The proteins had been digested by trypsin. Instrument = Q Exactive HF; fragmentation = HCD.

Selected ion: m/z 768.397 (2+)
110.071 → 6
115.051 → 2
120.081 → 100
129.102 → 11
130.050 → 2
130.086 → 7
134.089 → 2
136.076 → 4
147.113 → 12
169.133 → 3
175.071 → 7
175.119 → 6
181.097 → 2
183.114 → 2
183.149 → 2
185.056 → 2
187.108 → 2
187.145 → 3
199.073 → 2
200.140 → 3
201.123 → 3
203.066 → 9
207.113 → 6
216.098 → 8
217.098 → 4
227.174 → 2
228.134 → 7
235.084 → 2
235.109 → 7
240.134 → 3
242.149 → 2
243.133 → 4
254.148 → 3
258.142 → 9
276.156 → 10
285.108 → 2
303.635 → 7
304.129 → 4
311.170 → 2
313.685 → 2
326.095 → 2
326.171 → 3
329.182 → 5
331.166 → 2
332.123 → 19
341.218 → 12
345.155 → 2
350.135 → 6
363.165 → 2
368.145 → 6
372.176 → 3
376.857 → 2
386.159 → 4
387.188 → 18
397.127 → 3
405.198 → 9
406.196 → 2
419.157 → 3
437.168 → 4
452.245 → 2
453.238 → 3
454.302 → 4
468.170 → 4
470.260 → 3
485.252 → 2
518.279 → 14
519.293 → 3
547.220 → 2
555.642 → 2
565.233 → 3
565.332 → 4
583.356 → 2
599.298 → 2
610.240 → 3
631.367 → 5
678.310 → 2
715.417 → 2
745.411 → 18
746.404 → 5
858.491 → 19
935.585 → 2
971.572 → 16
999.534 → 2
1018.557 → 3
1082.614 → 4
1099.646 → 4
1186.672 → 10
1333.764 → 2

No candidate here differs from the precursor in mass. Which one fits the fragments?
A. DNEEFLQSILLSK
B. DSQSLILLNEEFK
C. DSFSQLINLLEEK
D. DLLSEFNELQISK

Result: C, DSFSQLINLLEEK.

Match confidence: secure
Ion assignments: 120.081 = imm. F; 129.102 = y1-18; 130.086 = y1-17; 147.113 = y1; 175.071 = a2; 185.056 = b2-18; 200.140 = internal-IN-28; 203.066 = b2; 207.113 = internal-SF-28; 216.098 = internal-SQ; 217.098 = internal-SF-18; 227.174 = internal-LI; 228.134 = internal-IN; 235.109 = internal-SF; 242.149 = internal-QL; 243.133 = internal-LE; 258.142 = y2-18; 276.156 = y2; 311.170 = internal-SQL-18; 329.182 = internal-SQL; 332.123 = b3-18; 341.218 = internal-LIN; 345.155 = internal-FSQ-18; 350.135 = b3; 363.165 = internal-FSQ; 372.176 = internal-LEE; 387.188 = y3-18; 405.198 = y3; 419.157 = b4-18; 437.168 = b4; 454.302 = internal-LINL; 470.260 = internal-NLLE; 518.279 = y4; 547.220 = b5-18; 631.367 = y5; 678.310 = b6; 745.411 = y6; 858.491 = y7; 971.572 = y8; 1082.614 = y9-17; 1099.646 = y9; 1186.672 = y10